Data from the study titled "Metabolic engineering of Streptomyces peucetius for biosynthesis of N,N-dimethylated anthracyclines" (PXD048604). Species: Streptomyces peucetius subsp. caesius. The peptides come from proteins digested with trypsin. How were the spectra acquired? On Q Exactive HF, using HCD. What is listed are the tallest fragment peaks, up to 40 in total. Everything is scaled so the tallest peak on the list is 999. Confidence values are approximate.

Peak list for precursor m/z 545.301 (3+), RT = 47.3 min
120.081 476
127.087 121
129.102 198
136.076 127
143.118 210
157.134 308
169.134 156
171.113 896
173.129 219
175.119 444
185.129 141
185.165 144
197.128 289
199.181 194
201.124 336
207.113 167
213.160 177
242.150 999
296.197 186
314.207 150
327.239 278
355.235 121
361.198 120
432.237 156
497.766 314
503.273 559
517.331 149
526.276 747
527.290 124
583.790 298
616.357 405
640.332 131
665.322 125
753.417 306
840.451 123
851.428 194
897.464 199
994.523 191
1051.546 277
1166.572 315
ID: LGAIIDGPGSHIAAWR
ID confidence: 0.99
Competing matches: none
Elemental formula: C74H116N22O20; Share of listed intensity explained: 68%; Cleavages seen: 14 of 15; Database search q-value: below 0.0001
Peak identities: 242.150 = b3, 171.113 = b2, 526.276 = y10^2, 503.273 = y4, 175.119 = y1, 616.357 = y5, 1166.572 = y11, 497.766 = y9^2, 157.134 = internal-AI-28, 753.417 = y6, 583.790 = y11^2, 327.239 = a4, 1051.546 = y10, 143.118 = a2, 897.464 = y8, 994.523 = y9, 432.237 = y3, 185.129 = internal-AI, 640.332 = y12^2, 840.451 = y7, 355.235 = b4, 361.198 = y2